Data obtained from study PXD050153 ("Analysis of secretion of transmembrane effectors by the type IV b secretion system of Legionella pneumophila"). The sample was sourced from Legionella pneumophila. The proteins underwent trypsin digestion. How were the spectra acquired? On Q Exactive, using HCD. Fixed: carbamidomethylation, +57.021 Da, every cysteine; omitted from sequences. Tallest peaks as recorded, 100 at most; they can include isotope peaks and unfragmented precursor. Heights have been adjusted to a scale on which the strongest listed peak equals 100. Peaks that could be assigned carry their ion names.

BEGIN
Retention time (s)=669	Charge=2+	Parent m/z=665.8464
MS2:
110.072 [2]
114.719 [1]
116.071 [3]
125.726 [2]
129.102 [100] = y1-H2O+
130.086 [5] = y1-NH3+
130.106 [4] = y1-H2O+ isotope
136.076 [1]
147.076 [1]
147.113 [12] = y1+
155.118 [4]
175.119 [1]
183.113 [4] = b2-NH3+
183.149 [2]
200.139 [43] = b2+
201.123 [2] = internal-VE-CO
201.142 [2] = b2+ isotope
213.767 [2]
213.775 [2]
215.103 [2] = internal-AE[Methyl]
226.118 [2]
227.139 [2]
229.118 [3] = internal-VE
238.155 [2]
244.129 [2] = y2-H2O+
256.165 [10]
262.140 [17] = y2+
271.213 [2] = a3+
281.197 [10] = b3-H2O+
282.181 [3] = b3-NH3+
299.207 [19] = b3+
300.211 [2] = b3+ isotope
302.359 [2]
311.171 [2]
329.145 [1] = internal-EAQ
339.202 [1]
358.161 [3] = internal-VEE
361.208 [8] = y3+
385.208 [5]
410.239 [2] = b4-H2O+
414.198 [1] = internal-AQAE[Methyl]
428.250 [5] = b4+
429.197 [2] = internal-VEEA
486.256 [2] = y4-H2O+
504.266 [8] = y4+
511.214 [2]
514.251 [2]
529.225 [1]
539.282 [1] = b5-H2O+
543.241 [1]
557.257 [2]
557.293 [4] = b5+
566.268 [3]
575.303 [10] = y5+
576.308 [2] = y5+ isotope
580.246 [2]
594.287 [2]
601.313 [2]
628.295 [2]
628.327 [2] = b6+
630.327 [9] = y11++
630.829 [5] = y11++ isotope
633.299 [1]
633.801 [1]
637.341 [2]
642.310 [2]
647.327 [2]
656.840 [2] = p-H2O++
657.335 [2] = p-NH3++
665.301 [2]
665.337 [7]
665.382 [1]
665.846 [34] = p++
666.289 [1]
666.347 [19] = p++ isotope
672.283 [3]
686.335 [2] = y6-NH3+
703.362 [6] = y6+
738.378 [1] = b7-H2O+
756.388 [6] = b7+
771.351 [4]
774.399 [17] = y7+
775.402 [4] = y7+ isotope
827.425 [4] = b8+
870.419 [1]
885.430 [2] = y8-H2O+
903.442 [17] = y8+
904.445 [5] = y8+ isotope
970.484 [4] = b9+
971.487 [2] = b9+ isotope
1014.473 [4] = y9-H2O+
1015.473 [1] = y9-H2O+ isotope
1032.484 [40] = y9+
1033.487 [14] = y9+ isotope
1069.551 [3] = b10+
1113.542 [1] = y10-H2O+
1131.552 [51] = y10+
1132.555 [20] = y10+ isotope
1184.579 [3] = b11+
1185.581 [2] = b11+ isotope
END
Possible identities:
1. AKVEEAQAE[Methyl]VDK (0.90)
Mods: methylation on E9
Bonds covered: 11 of 11
Neutral mass: 1329.678 Da
Order taken from the database: none